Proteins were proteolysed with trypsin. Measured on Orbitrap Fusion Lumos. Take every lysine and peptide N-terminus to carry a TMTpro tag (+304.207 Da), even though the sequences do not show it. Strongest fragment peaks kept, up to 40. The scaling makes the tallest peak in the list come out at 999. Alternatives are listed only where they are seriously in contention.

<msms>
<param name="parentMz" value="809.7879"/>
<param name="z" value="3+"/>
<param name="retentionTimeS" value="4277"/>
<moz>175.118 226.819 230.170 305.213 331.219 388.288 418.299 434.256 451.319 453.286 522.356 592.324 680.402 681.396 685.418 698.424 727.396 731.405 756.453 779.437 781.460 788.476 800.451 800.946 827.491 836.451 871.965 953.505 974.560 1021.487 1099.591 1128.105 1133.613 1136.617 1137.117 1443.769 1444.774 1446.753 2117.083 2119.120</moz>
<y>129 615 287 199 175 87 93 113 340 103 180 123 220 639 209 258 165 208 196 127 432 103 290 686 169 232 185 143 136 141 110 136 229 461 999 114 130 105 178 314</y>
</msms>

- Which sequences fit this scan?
  ESAWNEKFAAYAK
Chance of being right: 99%

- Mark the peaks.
  451.32	y1
522.36	y2
685.42	y3
756.45	y4
827.49	y5
974.56	y6
434.26	b1
592.32	b3
1021.49	b6
727.40	b7^2
836.45	b9^2
871.97	b10^2
953.51	b11^2
305.21	whole tag

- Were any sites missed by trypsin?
  It contains 1, located after K7.

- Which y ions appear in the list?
  y1, y2, y3, y4, y5 and y6.